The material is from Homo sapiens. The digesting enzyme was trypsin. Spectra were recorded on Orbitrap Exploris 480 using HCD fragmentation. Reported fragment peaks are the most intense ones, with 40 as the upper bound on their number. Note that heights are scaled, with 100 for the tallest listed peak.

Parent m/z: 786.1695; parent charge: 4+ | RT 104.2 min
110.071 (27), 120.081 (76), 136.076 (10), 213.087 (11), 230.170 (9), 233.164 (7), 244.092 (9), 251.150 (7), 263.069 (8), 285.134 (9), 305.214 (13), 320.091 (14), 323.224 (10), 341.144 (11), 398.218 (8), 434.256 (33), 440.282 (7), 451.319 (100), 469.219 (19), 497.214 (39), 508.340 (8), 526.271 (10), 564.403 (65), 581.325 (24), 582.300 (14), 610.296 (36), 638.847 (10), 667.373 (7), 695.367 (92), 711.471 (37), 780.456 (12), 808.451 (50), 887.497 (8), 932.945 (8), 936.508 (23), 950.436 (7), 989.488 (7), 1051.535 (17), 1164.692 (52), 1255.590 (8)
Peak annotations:
- H immonium, 110.071
- F immonium, 120.081
- internal PD, 213.087
- internal QN(deam), 244.092
- internal HI, 251.150
- internal N(deam)M(ox), 263.069
- internal FH, 285.134
- tag ion, 305.214
- internal N(deam)M(ox)G, 320.091
- internal PEN, 341.144
- internal FHI, 398.218
- b(1), 434.256
- y(1), 451.319
- internal PDFH, 497.214
- y(2), 564.403
- b(2), 581.325
- internal PDFHI, 610.296
- a(3), 667.373
- b(3), 695.367
- y(3), 711.471
- a(4), 780.456
- b(4), 808.451
- y(12)++, 887.497
- b(13)++, 932.945
- b(5), 936.508
- b(14)++, 989.488
- b(6), 1051.535
- y(7), 1164.692
- b(8), 1255.590
Best candidate: (tmtpro)-EFNLQN(deam)M(ox)GLPDFHIPENLFLK(tmtpro)
Certainty: fairly high, 95%
Elemental formula: C133[13C]14H223N29[15N]4O40S
Theoretical neutral mass: 3140.6502 Da
Explained intensity: 88%
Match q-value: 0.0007
Taxon: Homo sapiens
Measured neutral mass: 3140.649 Da
Order not fixed by the main ion series: M7-G8, P10-H13, P15-L18